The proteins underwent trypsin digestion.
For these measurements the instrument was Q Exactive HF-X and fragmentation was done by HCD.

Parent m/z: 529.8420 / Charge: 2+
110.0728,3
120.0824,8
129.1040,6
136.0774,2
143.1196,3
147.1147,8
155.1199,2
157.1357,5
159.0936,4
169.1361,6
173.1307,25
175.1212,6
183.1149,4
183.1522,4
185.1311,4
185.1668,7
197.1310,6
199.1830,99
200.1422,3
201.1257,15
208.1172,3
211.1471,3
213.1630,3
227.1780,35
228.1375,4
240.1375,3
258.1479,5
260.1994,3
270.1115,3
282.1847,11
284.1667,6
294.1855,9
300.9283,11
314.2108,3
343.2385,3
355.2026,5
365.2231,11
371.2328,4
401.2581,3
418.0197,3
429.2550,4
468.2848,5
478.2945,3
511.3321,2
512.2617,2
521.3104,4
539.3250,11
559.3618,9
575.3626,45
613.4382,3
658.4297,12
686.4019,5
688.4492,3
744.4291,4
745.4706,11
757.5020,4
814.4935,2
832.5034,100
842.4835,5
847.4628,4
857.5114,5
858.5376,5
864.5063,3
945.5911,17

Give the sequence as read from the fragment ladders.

The uncharged mass of the precursor at m/z 529.8420 (2+) is 1057.669 Da.

Here is the y series, read from the C-terminus and starting from water plus a proton (19.018):
y1 147.1147: +128.0969 = K
y2 294.1855: +147.0708 = F
y3 365.2231: +71.0376 = A
y5 575.3626: +210.1395 = a gap, perhaps L/I + P
y6 688.4492: +113.0866 = L/I
y7 745.4706: +57.0214 = G
y8 832.5034: +87.0328 = S
y9 945.5911: +113.0877 = L/I
Remaining mass between the last y ion and MH+: 113.09 = L/I

Stepping through the b ions from the N-terminus, beginning from a proton (1.007):
b2 227.1780: +226.1707 = tentatively L/I + L/I
b3 314.2108: +87.0328 = S
b4 371.2328: +57.0220 = G

So far the sequence reads LLSGL<gap 210.1395>AFK, with masses in place of the unread parts. Mass does not tell L from I, so L stands for either.

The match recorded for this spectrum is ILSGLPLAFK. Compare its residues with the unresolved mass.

210.1395 = PL (calculated 210.137)
Its calculated mass is 1057.654 Da, and the precursor gives 1057.669.

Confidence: almost certain
Peak assignments:
147.1147	y1 +K
294.1855	y2 +F
365.2231	y3 +A
575.3626	y5 +PL
688.4492	y6 +L
745.4706	y7 +G
832.5034	y8 +S
945.5911	y9 +L
227.1780	b2 +IL
314.2108	b3 +S
371.2328	b4 +G
129.1040	y1-H2O
814.4935	y8-H2O
199.1830	a2
343.2385	a4
157.1357	LA-CO internal
173.1307	LS-CO internal
183.1149	LS-H2O internal
183.1522	LP-CO internal
185.1311	LA internal
201.1257	LS internal
211.1471	LP internal
240.1375	LSG-H2O internal
258.1479	LSG internal
282.1847	PLA internal
355.2026	SGLP internal
429.2550	PLAF internal
120.0824	immonium F